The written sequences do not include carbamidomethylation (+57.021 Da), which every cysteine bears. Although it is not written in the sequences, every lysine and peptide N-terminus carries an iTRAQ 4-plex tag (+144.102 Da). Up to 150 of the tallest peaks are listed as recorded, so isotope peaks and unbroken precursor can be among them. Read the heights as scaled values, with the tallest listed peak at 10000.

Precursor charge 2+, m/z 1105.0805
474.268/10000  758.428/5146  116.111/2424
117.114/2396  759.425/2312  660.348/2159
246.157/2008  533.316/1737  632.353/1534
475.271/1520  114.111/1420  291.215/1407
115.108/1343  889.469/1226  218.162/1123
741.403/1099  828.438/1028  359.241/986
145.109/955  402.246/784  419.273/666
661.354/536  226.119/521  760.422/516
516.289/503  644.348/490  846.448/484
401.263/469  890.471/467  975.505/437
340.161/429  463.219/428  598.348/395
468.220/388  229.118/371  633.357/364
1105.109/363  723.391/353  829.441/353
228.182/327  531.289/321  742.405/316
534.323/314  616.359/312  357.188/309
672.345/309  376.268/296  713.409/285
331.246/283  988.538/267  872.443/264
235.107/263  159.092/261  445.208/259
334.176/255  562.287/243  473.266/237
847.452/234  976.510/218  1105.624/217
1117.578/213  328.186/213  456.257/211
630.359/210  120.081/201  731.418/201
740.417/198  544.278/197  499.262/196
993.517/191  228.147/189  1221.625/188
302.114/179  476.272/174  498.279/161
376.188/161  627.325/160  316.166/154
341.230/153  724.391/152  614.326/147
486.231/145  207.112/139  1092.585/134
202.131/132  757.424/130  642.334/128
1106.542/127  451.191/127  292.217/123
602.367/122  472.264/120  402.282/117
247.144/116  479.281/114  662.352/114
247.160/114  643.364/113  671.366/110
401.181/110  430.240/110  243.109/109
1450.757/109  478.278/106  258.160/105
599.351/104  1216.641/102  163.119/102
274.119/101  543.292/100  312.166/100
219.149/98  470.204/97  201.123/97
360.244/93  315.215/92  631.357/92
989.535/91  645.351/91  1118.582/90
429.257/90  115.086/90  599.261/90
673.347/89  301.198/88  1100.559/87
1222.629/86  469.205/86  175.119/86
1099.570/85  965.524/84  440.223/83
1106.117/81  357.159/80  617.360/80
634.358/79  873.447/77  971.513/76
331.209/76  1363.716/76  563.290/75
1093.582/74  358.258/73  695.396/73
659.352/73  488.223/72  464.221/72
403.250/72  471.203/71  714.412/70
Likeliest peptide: TIDWVSFVEVMPQNQK
Probability: 0.99
Lower-ranked matches: n/a
Calculated monoisotopic mass: 2208.1493 Da; Precursor mass error: -1.3 ppm; Explained intensity: 86%; Bond coverage: 14 of 15; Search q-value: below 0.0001; Protein's organism: Mus musculus; Order taken from the database: P12-Q13
Assigned peaks: y1 = 291.215, y2 = 419.273, y3 = 533.316, y5 = 758.428, y6 = 889.469, y7 = 988.538, y8 = 1117.578, y9 = 1216.641, y10 = 1363.716, y11 = 1450.757, b1 = 246.157, b2 = 359.241, b3 = 474.268, b4 = 660.348, b6 = 846.448, b7 = 993.517, b8 = 1092.585, b9 = 1221.625, y2-H2O = 401.263, y2-NH3 = 402.246, y3-NH3 = 516.289, y4-H2O = 643.364, y4-NH3 = 644.348, y6-NH3 = 872.443, y7-NH3 = 971.513, y8-H2O = 1099.570, y8-NH3 = 1100.559, b2-H2O = 341.230, b3-H2O = 456.257, b4-H2O = 642.334, b5-H2O = 741.403, b6-H2O = 828.438, b7-H2O = 975.505, a1 = 218.162, a2 = 331.246, a4 = 632.353, a7 = 965.524, int. ID-CO = 201.123, int. SF-CO = 207.112, int. FV-CO = 219.149, int. PQ = 226.119, int. ID = 229.118, int. SF = 235.107, int. QN = 243.109, int. FV = 247.144, int. DW-CO = 274.119, int. DW = 302.114, int. VSF-H2O = 316.166, int. VEV = 328.186, int. VSF = 334.176, int. PQN = 340.161, int. MPQ = 357.159, int. FVE = 376.188, int. DWV = 401.181, int. SFVE = 463.219, int. PQNQ = 468.220, int. MPQN = 471.203, immonium F = 120.081, immonium W = 159.092, cleaved tag = 145.109, tag reporter = 114.111, tag reporter = 115.108, tag reporter = 116.111, tag reporter = 117.114, b1 isotope = 247.160, y1 isotope = 292.217, b2 isotope = 360.244, y2-NH3 isotope = 403.250, int. SFVE isotope = 464.221, b3 isotope = 475.271, b3 2nd isotope = 476.272, y3 isotope = 534.323, a4 isotope = 633.357, a4 2nd isotope = 634.358, y4-NH3 isotope = 645.351, b4 isotope = 661.354, b4 2nd isotope = 662.352, b5-H2O isotope = 742.405, y5 isotope = 759.425, y5 2nd isotope = 760.422, b6-H2O isotope = 829.441, b6 isotope = 847.452, y6-NH3 isotope = 873.447, y6 isotope = 890.471, b7-H2O isotope = 976.510, y7 isotope = 989.535, b8 isotope = 1093.582, y8 isotope = 1118.582, b9 isotope = 1222.629

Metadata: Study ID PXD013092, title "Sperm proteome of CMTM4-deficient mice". Source species: Mus musculus. Conditions of this sample: material: sperm; itraq mix: Cmtm4 knockout and wild type. The enzyme used for digestion was trypsin. The peptides were measured on Q Exactive.